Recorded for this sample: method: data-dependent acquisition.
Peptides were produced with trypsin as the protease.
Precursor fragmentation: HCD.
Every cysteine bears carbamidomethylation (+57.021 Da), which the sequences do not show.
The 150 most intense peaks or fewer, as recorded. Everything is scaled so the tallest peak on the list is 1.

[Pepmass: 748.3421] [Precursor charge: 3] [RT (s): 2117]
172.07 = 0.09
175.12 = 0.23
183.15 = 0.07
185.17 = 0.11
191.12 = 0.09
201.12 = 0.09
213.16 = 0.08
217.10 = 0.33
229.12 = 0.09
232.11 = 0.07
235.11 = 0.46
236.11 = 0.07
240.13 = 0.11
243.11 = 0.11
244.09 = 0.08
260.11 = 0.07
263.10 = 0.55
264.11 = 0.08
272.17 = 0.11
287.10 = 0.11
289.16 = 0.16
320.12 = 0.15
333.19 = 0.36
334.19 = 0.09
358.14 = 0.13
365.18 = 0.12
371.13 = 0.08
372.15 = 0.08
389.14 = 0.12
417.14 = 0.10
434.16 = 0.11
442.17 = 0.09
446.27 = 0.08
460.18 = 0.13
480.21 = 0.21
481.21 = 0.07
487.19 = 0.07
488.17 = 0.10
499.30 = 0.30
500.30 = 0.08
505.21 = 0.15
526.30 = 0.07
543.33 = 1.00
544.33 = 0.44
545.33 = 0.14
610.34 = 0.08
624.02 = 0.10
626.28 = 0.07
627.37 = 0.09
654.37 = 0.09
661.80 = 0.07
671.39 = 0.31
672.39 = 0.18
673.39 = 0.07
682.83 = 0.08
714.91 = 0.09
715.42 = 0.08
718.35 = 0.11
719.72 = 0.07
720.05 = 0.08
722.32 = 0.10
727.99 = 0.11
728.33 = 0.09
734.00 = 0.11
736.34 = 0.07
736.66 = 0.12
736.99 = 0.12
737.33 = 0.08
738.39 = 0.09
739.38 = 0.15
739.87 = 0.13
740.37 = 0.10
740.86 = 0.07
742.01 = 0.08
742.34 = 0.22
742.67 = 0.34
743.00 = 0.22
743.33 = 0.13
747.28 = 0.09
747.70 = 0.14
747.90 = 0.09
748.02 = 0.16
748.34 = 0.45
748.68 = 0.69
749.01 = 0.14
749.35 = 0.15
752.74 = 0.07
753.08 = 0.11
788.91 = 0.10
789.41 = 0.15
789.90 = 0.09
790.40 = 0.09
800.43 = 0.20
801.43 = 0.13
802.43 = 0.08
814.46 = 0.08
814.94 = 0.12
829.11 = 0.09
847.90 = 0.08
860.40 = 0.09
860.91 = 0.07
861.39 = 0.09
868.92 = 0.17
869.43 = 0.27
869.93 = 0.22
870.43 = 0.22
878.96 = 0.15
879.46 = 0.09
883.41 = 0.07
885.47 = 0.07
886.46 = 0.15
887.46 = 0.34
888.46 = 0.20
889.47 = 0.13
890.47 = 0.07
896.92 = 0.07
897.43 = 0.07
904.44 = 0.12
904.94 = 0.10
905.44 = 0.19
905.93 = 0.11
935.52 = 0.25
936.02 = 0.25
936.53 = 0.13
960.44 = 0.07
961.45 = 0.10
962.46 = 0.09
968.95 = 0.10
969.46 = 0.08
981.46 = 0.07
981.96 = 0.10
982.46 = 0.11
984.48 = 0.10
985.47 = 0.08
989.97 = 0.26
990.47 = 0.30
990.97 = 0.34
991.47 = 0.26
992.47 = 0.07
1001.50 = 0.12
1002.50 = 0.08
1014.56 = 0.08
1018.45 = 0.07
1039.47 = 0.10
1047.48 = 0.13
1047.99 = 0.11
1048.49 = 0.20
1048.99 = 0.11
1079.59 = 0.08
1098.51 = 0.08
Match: not identified
Observed mass: 2242.004 Da